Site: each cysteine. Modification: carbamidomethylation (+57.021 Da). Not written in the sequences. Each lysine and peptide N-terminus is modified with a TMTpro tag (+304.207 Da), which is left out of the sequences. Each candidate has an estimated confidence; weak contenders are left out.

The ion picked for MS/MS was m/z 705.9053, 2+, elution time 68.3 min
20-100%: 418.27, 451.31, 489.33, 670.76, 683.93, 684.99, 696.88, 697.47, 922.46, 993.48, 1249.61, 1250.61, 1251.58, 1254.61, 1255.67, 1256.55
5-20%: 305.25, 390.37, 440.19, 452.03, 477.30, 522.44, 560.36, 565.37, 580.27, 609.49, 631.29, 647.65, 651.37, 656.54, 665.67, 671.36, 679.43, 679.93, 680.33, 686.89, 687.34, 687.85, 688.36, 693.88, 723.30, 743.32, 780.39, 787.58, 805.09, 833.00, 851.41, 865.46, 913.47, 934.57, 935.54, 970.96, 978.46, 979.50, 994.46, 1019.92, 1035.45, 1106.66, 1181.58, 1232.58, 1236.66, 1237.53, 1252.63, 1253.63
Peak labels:
m/z 993.48: y10
m/z 696.88: p-H2O 2+
m/z 418.27: b1
m/z 922.46: y9
m/z 489.33: b2
m/z 688.36: b5
m/z 934.57: b7
m/z 780.39: y7
m/z 851.41: y8
m/z 390.37: a1
m/z 994.46: y10 iso1
m/z 560.36: b3
m/z 787.58: b6
m/z 631.29: b4
m/z 477.30: y4
m/z 1236.66: b10
m/z 1035.45: b8
m/z 935.54: b7 iso1
m/z 723.30: y6
Candidate: LAAAGVFTSNR, probability 99%
PTMs: only the fixed ones
Molecular formula: C56[13C]7H104N16[15N]2O18
Theoretical neutral mass: 1409.7952 Da
Error: +0.6 ppm
Share of listed intensity explained: 30%
Bond coverage: 9 of 10
Species: Streptomyces formicae
Order not fixed by the main ion series: S9-N10

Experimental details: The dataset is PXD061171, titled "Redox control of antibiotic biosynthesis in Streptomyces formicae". Sample source (organism): Streptomyces formicae. Experimental condition: material: whole-cell biomass; medium: SFM agar; time: 5 days growth. Proteolysis: trypsin. MS instrument: Orbitrap Eclipse | fragmentation: CID. Fragment tolerance: 0.5 m/z.